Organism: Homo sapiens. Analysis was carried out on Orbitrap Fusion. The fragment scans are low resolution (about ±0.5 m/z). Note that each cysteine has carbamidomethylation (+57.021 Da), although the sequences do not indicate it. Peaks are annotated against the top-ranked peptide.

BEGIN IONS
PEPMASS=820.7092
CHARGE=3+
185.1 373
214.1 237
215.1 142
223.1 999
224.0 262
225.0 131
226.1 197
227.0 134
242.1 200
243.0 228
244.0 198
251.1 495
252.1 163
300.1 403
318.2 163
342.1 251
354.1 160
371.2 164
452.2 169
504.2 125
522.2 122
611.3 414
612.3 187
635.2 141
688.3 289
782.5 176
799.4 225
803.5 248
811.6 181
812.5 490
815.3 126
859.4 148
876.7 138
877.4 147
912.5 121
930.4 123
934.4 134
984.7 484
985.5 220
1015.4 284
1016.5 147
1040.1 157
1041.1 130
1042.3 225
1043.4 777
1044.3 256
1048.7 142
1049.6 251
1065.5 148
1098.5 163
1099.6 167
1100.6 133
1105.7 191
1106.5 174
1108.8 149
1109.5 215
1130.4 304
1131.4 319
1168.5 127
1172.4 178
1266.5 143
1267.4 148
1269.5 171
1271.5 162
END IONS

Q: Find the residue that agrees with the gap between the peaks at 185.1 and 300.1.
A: The gap amounts to 115.0; the matching residue is aspartate (D) at residue mass 115.0.

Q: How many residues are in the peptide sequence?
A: Number of residues: 22.

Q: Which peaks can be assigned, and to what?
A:
185.1	y1 +R[+10.0083]
300.1	y2 +D
611.3	y5 +PVD
799.4	y7 +ST
1015.4	y9 +SE
1130.4	y10 +D
1266.5	y11 +K[+8.0142]
811.6	y14^2 +NQL
912.5	y16^2 +SD
984.7	y18^2 +GS
1105.7	y20^2 +LE
251.1	b2 +SY
1040.1	y19-18^2
223.1	a2
522.2	a5
612.3	y5 M+1
1016.5	y9 M+1

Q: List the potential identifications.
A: SYLEGSSDNQLK[+8.0142]DSESTPVDDR[+10.0083] - confident, 99%

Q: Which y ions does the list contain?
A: y1, y2, y5, y7, y9, y10, y11, y14, y16, y18 and y20.

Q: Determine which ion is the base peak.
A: The signal at m/z 223.1 is annotated a2: the first 2 residues (SY), charge 1+, minus CO.

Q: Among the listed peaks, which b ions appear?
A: b2.